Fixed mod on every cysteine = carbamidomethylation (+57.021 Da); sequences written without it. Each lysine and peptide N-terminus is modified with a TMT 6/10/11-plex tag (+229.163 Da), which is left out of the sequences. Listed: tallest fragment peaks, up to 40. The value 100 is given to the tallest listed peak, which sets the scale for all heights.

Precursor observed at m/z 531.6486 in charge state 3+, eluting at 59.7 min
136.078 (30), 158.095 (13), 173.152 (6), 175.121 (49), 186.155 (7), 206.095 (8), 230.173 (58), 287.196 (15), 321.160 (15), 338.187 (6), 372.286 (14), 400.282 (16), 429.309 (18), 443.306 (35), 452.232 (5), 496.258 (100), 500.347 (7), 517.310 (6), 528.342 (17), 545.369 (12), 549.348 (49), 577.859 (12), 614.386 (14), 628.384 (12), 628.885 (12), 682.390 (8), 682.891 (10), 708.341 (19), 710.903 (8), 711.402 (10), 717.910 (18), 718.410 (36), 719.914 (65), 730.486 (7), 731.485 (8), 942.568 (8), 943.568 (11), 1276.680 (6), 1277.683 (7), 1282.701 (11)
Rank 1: GIQKPDGTYR
Estimated confidence: firm
PTMs: only the fixed ones | Elemental formula: C65[13C]8H119N17[15N]2O20 | Monoisotopic mass: 1591.9088 Da | Error: +9.5 ppm | Backbone bonds with an ion: 8 of 9 | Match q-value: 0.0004 | Stretches of unproven order: P5-D6
Fragment matches: y1 = 175.12; y2 = 338.19; y4 = 496.26; y6 = 708.34; b1 = 287.20; b2 = 400.28; b3 = 528.34; b4++ = 443.31; b6++ = 549.35; b7++ = 577.86; b8++ = 628.38; y1-NH3 = 158.10; y2-NH3 = 321.16; a2 = 372.29; a3 = 500.35; immonium Y = 136.08; whole tag = 230.17; b8++ 13C = 628.89

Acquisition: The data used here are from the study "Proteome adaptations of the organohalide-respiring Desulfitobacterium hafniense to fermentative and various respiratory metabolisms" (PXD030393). The sample material stems from Desulfitobacterium hafniense DCB-2. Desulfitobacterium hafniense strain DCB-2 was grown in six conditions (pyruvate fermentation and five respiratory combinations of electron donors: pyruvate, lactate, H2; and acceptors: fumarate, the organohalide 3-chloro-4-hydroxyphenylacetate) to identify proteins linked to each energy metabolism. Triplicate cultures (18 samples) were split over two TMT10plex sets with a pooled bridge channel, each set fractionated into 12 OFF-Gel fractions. Sample conditions: strain: DCB-2; material: cells; extract: OFF-Gel peptide fraction; fraction: 12. Proteins were proteolysed with trypsin. Instrument: Orbitrap Fusion Lumos, HCD.